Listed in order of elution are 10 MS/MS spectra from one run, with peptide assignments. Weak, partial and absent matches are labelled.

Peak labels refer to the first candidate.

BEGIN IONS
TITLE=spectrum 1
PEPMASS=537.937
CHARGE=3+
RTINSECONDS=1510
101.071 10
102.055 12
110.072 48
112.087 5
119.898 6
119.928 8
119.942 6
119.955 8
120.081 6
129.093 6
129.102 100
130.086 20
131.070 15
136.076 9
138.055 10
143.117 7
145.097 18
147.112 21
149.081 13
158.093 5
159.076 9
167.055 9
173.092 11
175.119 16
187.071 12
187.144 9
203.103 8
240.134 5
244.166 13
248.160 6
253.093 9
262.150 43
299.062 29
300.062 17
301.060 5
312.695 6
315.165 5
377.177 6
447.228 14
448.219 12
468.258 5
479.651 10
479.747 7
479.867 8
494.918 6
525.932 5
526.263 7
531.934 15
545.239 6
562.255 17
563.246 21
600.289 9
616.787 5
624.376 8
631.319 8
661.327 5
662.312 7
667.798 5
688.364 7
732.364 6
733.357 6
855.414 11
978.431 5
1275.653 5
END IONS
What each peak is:
mz,ion
147.112,y1 +K
244.166,y4²⁺ +INL
624.376,y5 +H
312.695,y5²⁺
187.071,b2 +EG
563.246,b10²⁺
733.357,b13²⁺ +INL
129.102,y1-H2O
130.086,y1-NH3
667.798,b12-H2O²⁺
102.055,a1
159.076,a2
531.934,prec-H2O³⁺
110.072,Imm-H
Sequence: EGVKTENN[Deamidated]DHINLK
Est. probability: 25%
Close rivals: EGVKTEN[Deamidated]NDHINLK (20%)
Same sequence; the site is what is uncertain.

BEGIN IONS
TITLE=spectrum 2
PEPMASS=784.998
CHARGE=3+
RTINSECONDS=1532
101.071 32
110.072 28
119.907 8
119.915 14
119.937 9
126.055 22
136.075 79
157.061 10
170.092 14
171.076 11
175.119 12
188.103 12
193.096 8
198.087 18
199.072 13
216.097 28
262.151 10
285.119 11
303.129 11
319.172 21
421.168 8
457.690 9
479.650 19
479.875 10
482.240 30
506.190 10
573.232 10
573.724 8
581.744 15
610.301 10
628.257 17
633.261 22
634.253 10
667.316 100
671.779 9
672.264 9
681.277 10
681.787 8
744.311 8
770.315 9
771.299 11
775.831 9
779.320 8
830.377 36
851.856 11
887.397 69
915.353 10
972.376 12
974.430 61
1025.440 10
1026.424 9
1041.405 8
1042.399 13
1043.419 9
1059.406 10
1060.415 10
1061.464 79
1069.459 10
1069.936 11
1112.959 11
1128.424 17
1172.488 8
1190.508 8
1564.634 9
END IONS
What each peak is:
mz,ion
175.119,y1 +R
262.151,y2 +S
319.172,y3 +G
482.240,y4 +Y
610.301,y5 +Q
667.316,y6 +G
830.377,y7 +Y
887.397,y8 +G
974.430,y9 +S
1061.464,y10 +S
1190.508,y11 +Q[Deamidated]
851.856,y17²⁺
1112.959,y22²⁺
216.097,b2 +QS
303.129,b3 +S
1172.488,y11-H2O
198.087,b2-H2O
199.072,b2-NH3
285.119,b3-H2O
506.190,b5-NH3
633.261,b6-H2O
634.253,b6-NH3
770.315,b7-H2O
771.299,b7-NH3
915.353,b9-NH3
457.690,b9-H2O²⁺
972.376,b10-NH3
1059.406,b11-NH3
573.232,b12-H2O²⁺
573.724,b12-NH3²⁺
681.277,b14-H2O²⁺
101.071,a1
188.103,a2
779.320,prec-NH3³⁺
110.072,Imm-H
136.075,Imm-Y
1060.415,b11-NH3 M+1
Sequence: QSSYGQHGSGSSQ[Deamidated]SSGYGQYGSR
Est. probability: 95%
Close rivals: none found
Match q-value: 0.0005
Protein's organism: Homo sapiens

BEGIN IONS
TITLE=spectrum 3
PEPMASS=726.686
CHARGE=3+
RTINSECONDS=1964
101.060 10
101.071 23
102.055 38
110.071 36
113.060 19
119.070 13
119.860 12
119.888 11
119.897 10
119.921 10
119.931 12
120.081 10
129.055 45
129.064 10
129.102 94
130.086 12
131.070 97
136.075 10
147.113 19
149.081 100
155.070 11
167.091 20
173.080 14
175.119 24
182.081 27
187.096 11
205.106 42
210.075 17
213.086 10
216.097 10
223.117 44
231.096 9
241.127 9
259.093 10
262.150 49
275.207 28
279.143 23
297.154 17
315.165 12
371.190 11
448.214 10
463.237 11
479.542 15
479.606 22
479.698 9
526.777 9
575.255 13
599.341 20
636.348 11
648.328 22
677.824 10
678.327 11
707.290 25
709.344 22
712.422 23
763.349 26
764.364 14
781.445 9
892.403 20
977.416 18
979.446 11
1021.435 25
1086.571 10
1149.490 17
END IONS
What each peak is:
mz,ion
147.113,y1 +K
275.207,y2 +K
648.328,y6
763.349,y7 +N[Deamidated]
892.403,y8 +E
1021.435,y9 +E
1149.490,y11 +GA
575.255,y11²⁺
599.341,b5
712.422,b6 +L
1086.571,b10
129.102,y1-H2O
130.086,y1-NH3
781.445,b7-H2O
102.055,Imm-E
Sequence: KLEEVLSTEGAEEN[Deamidated]GNSDKK
Est. probability: 98%
Close rivals: none found
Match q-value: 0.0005
Protein's organism: Homo sapiens

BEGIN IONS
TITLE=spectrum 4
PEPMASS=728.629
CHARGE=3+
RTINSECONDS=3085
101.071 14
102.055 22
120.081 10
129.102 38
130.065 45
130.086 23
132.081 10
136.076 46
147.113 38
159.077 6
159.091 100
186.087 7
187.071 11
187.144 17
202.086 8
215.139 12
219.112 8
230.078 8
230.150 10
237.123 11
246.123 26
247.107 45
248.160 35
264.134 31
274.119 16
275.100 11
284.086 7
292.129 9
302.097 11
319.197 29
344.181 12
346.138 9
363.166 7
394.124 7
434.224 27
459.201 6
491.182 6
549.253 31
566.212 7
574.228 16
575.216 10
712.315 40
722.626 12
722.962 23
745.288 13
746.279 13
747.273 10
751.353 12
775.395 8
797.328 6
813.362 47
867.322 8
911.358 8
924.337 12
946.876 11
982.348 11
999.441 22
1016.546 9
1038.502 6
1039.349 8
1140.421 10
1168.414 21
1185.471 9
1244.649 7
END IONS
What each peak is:
mz,ion
147.113,y1 +K
248.160,y2 +T
319.197,y3 +A
434.224,y4 +D
549.253,y5 +D
712.315,y6 +Y
813.362,y7 +T
999.441,y8 +W
911.358,y16²⁺
946.876,y17²⁺ +A
292.129,b2 +QY
363.166,b3 +A
129.102,y1-H2O
130.086,y1-NH3
230.150,y2-H2O
274.119,b2-H2O
275.100,b2-NH3
346.138,b3-NH3
459.201,b4-H2O
574.228,b5-H2O
745.288,b7-H2O
746.279,b7-NH3
1168.414,b11-NH3
101.071,a1
264.134,a2
722.626,prec-H2O³⁺
159.077,DA-CO internal
186.087,AN internal
187.071,DA internal
230.078,ND internal
302.097,DDA internal
394.124,YDD internal
136.076,Imm-Y
159.091,Imm-W
722.962,prec-H2O³⁺ M+1
Sequence: QYANDNGVDGEWTYDDATK with a sodium ion in place of a proton (+21.982 Da); the site is not settled
Est. probability: 90%
Close rivals: none found
Protein's organism: Streptococcus sp.

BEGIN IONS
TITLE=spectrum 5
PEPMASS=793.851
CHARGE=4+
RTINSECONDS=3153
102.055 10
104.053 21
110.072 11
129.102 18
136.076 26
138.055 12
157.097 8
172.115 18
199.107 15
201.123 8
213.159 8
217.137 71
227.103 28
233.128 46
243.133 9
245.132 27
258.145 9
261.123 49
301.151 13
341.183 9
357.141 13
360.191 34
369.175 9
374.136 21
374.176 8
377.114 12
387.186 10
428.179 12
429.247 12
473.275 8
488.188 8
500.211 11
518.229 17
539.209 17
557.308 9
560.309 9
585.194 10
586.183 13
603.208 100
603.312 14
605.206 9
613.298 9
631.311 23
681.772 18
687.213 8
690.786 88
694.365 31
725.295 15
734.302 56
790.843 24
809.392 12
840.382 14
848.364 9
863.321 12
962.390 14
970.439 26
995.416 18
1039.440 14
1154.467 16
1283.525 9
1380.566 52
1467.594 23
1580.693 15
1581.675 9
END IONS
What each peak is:
mz,ion
301.151,y3 +D[Dehydrated]GK
429.247,y4 +K
557.308,y5 +Q
694.365,y6 +H
809.392,y7 +D
1039.440,y9 +DD
1154.467,y10 +D
1283.525,y11 +E
1380.566,y12 +P
690.786,y12²⁺
1467.594,y13 +S
734.302,y13²⁺
1580.693,y14 +L
790.843,y14²⁺
840.382,y15²⁺ +V
970.439,y17²⁺ +PY
245.132,b2 +ML
374.176,b3 +E
518.229,b5 +SG
631.311,b6 +L
129.102,y1-H2O
681.772,y12-H2O²⁺
725.295,y13-H2O²⁺
500.211,b5-H2O
613.298,b6-H2O
217.137,a2
199.107,PE-CO internal
201.123,LS internal
213.159,VL internal
227.103,PE internal
233.128,PY-CO internal
243.133,LE internal
258.145,SGL internal
261.123,PY internal
360.191,PYV internal
374.136,PEM[Oxidation] internal
377.114,M[Oxidation]ND internal
387.186,LESG internal
473.275,PYVL internal
560.309,PYVLS internal
603.208,PEM[Oxidation]ND internal
687.213,PEDDDD internal
102.055,Imm-E
104.053,Imm-M
110.072,Imm-H
136.076,Imm-Y
Sequence: MLESGLPEM[Oxidation]NDPYVLSPEDDDDHQKD[Dehydrated]GK
Est. probability: 85%
Close rivals: none found
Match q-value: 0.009
Protein's organism: Homo sapiens

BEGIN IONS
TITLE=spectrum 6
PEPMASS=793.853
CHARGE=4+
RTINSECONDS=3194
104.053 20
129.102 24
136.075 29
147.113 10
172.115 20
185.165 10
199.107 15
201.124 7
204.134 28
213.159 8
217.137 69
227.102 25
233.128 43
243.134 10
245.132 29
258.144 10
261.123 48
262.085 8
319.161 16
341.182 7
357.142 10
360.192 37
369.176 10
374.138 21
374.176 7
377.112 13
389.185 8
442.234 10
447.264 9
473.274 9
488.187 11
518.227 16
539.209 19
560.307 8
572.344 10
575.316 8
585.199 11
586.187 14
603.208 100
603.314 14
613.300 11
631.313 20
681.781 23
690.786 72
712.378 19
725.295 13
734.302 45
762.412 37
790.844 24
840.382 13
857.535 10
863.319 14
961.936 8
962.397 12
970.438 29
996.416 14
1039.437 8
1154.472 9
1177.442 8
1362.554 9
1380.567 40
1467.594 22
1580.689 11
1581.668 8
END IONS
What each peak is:
mz,ion
147.113,y1 +K
204.134,y2 +G
319.161,y3 +D
575.316,y5 +QK
712.378,y6 +H
1039.437,y9 +DD[Dehydrated]D
1154.472,y10 +D
1380.567,y12 +PE
690.786,y12²⁺
1467.594,y13 +S
734.302,y13²⁺
1580.689,y14 +L
790.844,y14²⁺
840.382,y15²⁺ +V
970.438,y17²⁺ +PY
245.132,b2 +ML
374.176,b3 +E
518.227,b5 +SG
631.313,b6 +L
129.102,y1-H2O
1362.554,y12-H2O
681.781,y12-H2O²⁺
725.295,y13-H2O²⁺
613.300,b6-H2O
217.137,a2
603.314,a6
185.165,VL-CO internal
199.107,PE-CO internal
201.124,LS internal
213.159,VL internal
227.102,PE internal
233.128,PY-CO internal
243.134,LE internal
258.144,SGL internal
261.123,PY internal
262.085,M[Oxidation]N internal
360.192,PYV internal
374.138,PEM[Oxidation] internal
377.112,M[Oxidation]ND internal
473.274,PYVL internal
560.307,PYVLS internal
603.208,PEM[Oxidation]ND internal
104.053,Imm-M
136.075,Imm-Y
Sequence: MLESGLPEM[Oxidation]NDPYVLSPEDDD[Dehydrated]DHQKDGK
Est. probability: 25%
Close rivals: MLESGLPEM[Oxidation]NDPYVLSPEDD[Dehydrated]DDHQKDGK (25%); MLESGLPEM[Oxidation]NDPYVLSPEDDDD[Dehydrated]HQKDGK (25%); MLESGLPEM[Oxidation]NDPYVLSPED[Dehydrated]DDDHQKDGK (5%)
Same sequence; the site is what is uncertain.
Protein's organism: Homo sapiens

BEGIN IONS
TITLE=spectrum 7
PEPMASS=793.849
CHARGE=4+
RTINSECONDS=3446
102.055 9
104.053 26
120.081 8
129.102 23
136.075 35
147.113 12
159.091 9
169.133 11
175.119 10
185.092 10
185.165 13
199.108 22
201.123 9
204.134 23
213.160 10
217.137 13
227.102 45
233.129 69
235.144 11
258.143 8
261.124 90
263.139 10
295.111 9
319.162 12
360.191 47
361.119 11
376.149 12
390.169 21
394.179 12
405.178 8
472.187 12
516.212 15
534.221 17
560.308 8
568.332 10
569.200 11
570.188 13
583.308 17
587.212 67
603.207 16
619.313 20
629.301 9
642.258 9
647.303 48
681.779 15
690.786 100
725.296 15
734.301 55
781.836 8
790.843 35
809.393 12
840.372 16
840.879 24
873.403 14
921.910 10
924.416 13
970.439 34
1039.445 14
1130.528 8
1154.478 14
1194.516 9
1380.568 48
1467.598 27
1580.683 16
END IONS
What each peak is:
mz,ion
147.113,y1 +K
204.134,y2 +G
319.162,y3 +D
809.393,y7
924.416,y8 +D
1039.445,y9 +D
1154.478,y10 +D
642.258,y11²⁺ +E
1380.568,y12 +P
690.786,y12²⁺
1467.598,y13 +S
734.301,y13²⁺
1580.683,y14 +L
790.843,y14²⁺
840.372,y15²⁺ +V
921.910,y16²⁺ +Y
970.439,y17²⁺ +P
261.124,b2 +M[Oxidation]L
390.169,b3 +E
534.221,b5 +SG
647.303,b6 +L
873.403,b8 +PE
129.102,y1-H2O
681.779,y12-H2O²⁺
725.296,y13-H2O²⁺
781.836,y14-H2O²⁺
516.212,b5-H2O
583.308,b6-CH4SO
629.301,b6-H2O
233.129,a2
619.313,a6
185.092,SP internal
185.165,VL-CO internal
199.108,PE-CO internal
201.123,LS internal
213.160,VL internal
227.102,PE internal
235.144,YV-CO internal
258.143,SGL internal
263.139,YV internal
360.191,PYV internal
361.119,MND internal
376.149,DPY internal
472.187,PEMN internal
560.308,PYVLS internal
587.212,PEMND internal
102.055,Imm-E
104.053,Imm-M
136.075,Imm-Y
840.879,y15²⁺ M+1
Sequence: M[Oxidation]LESGLPEMNDPYVLSPEDDDD[Dehydrated]HQKDGK
Est. probability: 65%
Close rivals: M[Oxidation]LESGLPEMNDPYVLSPEDDD[Dehydrated]DHQKDGK (10%); M[Oxidation]LESGLPEMNDPYVLSPEDDDDHQKD[Dehydrated]GK (5%)
Same sequence; the site is what is uncertain.
Protein's organism: Homo sapiens

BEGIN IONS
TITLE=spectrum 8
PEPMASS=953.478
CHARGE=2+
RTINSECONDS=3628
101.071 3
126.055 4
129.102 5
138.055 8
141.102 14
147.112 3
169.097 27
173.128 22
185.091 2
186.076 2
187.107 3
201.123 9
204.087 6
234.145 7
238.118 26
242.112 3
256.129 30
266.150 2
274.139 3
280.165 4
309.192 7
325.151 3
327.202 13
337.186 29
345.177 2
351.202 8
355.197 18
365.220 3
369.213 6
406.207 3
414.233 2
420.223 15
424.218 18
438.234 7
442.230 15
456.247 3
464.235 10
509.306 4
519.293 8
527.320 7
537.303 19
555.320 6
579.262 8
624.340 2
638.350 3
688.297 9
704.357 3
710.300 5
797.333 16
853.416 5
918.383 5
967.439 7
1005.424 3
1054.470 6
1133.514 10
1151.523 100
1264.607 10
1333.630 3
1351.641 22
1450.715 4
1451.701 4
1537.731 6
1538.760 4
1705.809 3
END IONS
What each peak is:
mz,ion
147.112,y1 +K
234.145,y2 +S
464.235,y4 +TE
579.262,y5 +D
710.300,y6 +M
797.333,y7 +S
967.439,y9 +GI
1054.470,y10 +S
1151.523,y11 +P
1264.607,y12 +L
1351.641,y13 +S
1450.715,y14 +V
1537.731,y15 +S
853.416,y17²⁺ +PA
201.123,b2 +TV
369.213,b4 +PA
456.247,b5 +S
129.102,y1-H2O
345.177,y3-H2O
1133.514,y11-H2O
1333.630,y13-H2O
280.165,b3-H2O
351.202,b4-H2O
438.234,b5-H2O
537.303,b6-H2O
624.340,b7-H2O
173.128,a2
141.102,PA-CO internal
169.097,PA internal
185.091,PS internal
187.107,SV internal
238.118,PAS-H2O internal
242.112,PSG internal
256.129,PAS internal
274.139,SVS internal
355.197,VPAS internal
442.230,PASVS internal
Sequence: TVPASVSLPSGISMDTESK
Est. probability: 99%
Close rivals: none found
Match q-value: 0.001
Protein's organism: Homo sapiens

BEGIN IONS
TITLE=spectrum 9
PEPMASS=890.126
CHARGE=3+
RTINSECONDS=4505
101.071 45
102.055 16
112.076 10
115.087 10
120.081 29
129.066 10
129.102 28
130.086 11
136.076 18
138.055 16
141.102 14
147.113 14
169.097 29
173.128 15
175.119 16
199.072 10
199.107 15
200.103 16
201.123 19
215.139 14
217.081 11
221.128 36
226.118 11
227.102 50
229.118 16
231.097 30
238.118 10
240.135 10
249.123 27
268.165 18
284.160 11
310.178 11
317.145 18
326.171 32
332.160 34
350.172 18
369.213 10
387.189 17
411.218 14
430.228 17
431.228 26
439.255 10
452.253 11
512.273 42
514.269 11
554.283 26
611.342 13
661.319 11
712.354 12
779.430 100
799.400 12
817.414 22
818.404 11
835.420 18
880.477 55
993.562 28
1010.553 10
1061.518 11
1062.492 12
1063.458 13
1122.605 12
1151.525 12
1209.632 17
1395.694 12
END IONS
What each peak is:
mz,ion
147.113,y1 +K
310.178,y2 +Y
411.218,y3 +T
512.273,y4 +T
611.342,y5 +V
779.430,y7 +PA
880.477,y8 +T
993.562,y9 +L
1122.605,y10 +E
1209.632,y11 +S
1395.694,y13 +DA
249.123,b2 +TF
350.172,b3 +T
835.420,b7
1061.518,b9 +PE
129.102,y1-H2O
130.086,y1-NH3
332.160,b3-H2O
431.228,b4-H2O
661.319,b6-H2O
817.414,b7-H2O
221.128,a2
141.102,PA-CO internal
169.097,PA internal
173.128,TV-CO internal
199.072,SE-H2O internal
199.107,TP internal
201.123,TV internal
215.139,LT internal
217.081,SE internal
227.102,PE internal
229.118,EV internal
231.097,TE internal
268.165,PAV internal
326.171,PEV internal
369.213,TPAV internal
387.189,TEK[Formyl] internal
439.255,PEVI internal
554.283,PEVID internal
102.055,Imm-E
120.081,Imm-F
136.076,Imm-Y
Sequence: TFTVTEK[Formyl]PEVIDASELTPAVTTYK
Est. probability: 90%
Close rivals: none found
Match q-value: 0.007
Protein's organism: Streptococcus sp.

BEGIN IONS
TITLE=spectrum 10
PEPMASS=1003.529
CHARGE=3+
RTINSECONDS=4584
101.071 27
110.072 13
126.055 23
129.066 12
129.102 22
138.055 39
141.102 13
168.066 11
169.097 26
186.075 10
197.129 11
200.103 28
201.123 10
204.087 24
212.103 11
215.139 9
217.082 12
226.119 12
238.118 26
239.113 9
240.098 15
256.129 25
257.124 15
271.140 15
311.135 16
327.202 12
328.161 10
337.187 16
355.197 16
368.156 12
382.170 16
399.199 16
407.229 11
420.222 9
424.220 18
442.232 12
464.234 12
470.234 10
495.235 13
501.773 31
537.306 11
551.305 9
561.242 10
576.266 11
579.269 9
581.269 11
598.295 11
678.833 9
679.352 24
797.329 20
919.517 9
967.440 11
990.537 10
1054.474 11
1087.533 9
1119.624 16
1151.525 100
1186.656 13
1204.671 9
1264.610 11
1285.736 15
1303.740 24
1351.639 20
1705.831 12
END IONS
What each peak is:
mz,ion
464.234,y4
797.329,y7 +SMD
967.440,y9 +GI
1054.474,y10 +S
1151.525,y11 +P
576.266,y11²⁺
1264.610,y12 +L
1351.639,y13 +S
1705.831,y17
679.352,b6
990.537,b9 +PTL
1204.671,b11 +LT
1303.740,b12 +V
129.102,y1-H2O
1186.656,b11-H2O
1285.736,b12-H2O
238.118,PAS-H2O internal
256.129,PAS internal
355.197,VPAS internal
442.232,PASVS internal
495.235,PPHY internal
110.072,Imm-H
Sequence: LAPPHYPTLLTVPASVSLPSGISMDTESK
Est. probability: 90%
Close rivals: none found
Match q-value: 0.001
Protein's organism: Homo sapiens

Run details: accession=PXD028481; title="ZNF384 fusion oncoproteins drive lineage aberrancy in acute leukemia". Organism of origin: Homo sapiens. The study investigates how ZNF384 fusion oncoproteins drive lineage-ambiguous acute leukemia. Here, RIME (rapid immunoprecipitation mass spectrometry of endogenous proteins) identifies chromatin-bound interaction partners of ZNF384 fusion proteins and wild-type ZNF384 compared with empty-vector controls, in triplicate. RIME: chromatin immunoprecipitation on beads, overnight on-bead trypsin digestion plus a second 4 h digest, C18 cleanup; Dionex Ultimate 3000 UHPLC with Q Exactive, top-10 DDA HCD. Recorded for this sample: extract: RIME chromatin immunoprecipitation. Proteolysis: trypsin. Fragment spectra were generated by HCD and measured on Q Exactive.